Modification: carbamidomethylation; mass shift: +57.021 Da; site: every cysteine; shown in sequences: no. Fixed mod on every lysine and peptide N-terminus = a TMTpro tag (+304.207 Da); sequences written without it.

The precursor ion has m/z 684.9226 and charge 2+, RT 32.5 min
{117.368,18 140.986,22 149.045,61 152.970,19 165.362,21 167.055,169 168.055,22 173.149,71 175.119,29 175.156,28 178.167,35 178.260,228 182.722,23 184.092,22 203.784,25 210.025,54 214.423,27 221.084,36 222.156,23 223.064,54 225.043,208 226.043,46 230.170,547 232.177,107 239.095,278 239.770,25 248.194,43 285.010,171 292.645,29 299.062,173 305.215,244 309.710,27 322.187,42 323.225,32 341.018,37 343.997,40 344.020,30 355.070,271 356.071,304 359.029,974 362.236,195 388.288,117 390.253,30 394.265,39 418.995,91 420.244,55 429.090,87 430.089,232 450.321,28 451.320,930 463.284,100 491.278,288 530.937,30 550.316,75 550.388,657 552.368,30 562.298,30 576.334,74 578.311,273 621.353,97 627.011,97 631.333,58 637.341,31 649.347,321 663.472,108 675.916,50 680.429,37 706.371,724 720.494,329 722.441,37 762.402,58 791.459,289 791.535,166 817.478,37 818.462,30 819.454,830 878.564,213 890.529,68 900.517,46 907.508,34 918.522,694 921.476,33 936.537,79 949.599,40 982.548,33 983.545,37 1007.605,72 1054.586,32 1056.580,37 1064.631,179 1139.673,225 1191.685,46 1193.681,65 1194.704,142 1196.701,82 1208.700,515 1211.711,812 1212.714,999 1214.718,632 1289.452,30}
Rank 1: GESAGIVK (99%)
Modified residues: only the fixed ones | Elemental formula: C48[13C]14H107N11[15N]4O18 | Calculated mass: 1367.8270 Da | Error: +2.7 ppm | Cleavages seen: 7 of 7 | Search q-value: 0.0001 | From protein: Inter alpha-trypsin inhibitor, heavy chain 4 (Itih4, A6X935) | Protein positions: 112-119
Ions assigned:
intact tag 305.22
b1 362.24
y1 451.32
a2 463.28
b2 491.28
a3 550.32
y2 550.39
b3 578.31
a4 621.35
b4-H2O 631.33
b4 649.35
y3 663.47
parent-H2O^2 675.92
b5 706.37
y4 720.49
a6 791.46
y5 791.54
b6 819.45
y6 878.56
a7 890.53
b7-H2O 900.52
b7 918.52
y7 1007.61

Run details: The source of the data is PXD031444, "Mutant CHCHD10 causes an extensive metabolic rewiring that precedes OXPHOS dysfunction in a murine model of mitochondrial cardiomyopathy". The origin of the sample is Mus musculus. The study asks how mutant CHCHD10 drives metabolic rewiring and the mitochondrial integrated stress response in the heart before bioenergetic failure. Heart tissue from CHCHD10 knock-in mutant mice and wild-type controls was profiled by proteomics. Sample details: material: heart. Protein cleavage by trypsin. How were the spectra acquired? On Orbitrap Fusion Lumos, using HCD.